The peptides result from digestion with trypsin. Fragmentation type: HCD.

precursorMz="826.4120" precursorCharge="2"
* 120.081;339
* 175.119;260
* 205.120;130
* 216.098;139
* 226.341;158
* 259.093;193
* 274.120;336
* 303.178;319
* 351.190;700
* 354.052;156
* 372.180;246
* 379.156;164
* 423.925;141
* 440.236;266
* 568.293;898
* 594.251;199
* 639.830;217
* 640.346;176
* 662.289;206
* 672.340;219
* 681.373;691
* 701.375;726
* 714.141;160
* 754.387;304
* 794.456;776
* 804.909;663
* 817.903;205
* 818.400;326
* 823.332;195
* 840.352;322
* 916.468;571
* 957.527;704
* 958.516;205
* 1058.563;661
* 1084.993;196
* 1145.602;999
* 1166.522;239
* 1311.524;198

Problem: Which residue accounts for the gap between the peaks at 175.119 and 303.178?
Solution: They sit 128.059 apart, and that matches glutamine (Q) (residue mass 128.059).

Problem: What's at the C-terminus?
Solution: Arginine (R)

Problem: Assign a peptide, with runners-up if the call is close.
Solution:
- (+43.01)-TFSQSTYLIQHQR, 99%

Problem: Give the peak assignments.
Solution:
120.081: immonium F
175.119: y1
216.098: internal-SQ
274.120: b2-H2O
303.178: y2
379.156: b3
440.236: y3
568.293: y4
594.251: b5
672.340: y11-NH3++
681.373: y5
754.387: y12++
794.456: y6
817.903: parent-NH3++
818.400: parent-NH3++ isotope
840.352: b7-H2O
957.527: y7
1058.563: y8
1145.602: y9

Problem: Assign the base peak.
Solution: m/z 1145.602 is labelled y9, which refers to the last 9 residues (STYLIQHQR), charge 1+.

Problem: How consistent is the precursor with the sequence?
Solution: Computed m/z 826.4130, giving -1.2 ppm error.

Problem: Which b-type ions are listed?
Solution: b3 and b5.

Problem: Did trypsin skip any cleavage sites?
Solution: Zero missed sites.